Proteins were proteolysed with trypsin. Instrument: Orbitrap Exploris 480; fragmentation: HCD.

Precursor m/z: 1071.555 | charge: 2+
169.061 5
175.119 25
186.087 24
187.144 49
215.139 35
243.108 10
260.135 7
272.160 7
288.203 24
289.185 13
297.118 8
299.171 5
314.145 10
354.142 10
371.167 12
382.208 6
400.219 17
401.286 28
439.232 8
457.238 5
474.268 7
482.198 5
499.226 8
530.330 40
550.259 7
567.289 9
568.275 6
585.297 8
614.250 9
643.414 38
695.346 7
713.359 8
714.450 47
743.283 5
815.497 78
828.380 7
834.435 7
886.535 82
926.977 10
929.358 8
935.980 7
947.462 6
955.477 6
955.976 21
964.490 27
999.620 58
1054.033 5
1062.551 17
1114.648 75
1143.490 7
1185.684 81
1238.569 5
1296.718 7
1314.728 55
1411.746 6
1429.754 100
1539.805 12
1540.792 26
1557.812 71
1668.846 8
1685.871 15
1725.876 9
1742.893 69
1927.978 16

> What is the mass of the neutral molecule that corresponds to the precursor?
2141.095 Da, which is the difference m/z − 1.00728 multiplied by 2.

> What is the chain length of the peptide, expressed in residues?
The peptide is 20 residues long.

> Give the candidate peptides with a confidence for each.
TIGQGQQDEADLATALEILR (99%)

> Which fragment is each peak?
175.119 is y1, 186.087 is int. GQ, 187.144 is a2, 215.139 is b2, 243.108 is int. GQG, 272.160 is b3, 288.203 is y2, 299.171 is int. IGQ, 314.145 is int. QGQ, 371.167 is int. GQGQ, 382.208 is b4-18, 400.219 is b4, 401.286 is y3, 439.232 is b5-18, 457.238 is b5, 530.330 is y4, 567.289 is b6-18, 568.275 is b6-17, 585.297 is b6, 643.414 is y5, 695.346 is b7-18, 713.359 is b7, 714.450 is y6, 815.497 is y7, 828.380 is b8, 834.435 is y15-18(2+), 886.535 is y8, 926.977 is y17-18(2+), 935.980 is y17(2+), 955.477 is y18-18(2+), 955.976 is y18-17(2+), 964.490 is y18(2+), 999.620 is y9, 1062.551 is precursor-18(2+), 1114.648 is y10, 1143.490 is b11, 1185.684 is y11, 1238.569 is b12-18, 1296.718 is y12-18, 1314.728 is y12, 1411.746 is y13-18, 1429.754 is y13, 1539.805 is y14-18, 1540.792 is y14-17, 1557.812 is y14, 1668.846 is y15-17, 1685.871 is y15, 1725.876 is y16-17, 1742.893 is y16, 1927.978 is y18

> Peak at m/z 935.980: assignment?
The ion at m/z 935.980 is y17(2+), corresponding to the last 17 residues (QGQQDEADLATALEILR), charge 2+.

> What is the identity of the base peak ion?
The m/z 1429.754 peak is y13, meaning the last 13 residues (DEADLATALEILR), charge 1+.

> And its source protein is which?
Octaprenyl diphosphate synthase (Pden_2031, A1B3M9), residues 267 to 286.

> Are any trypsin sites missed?
It has none.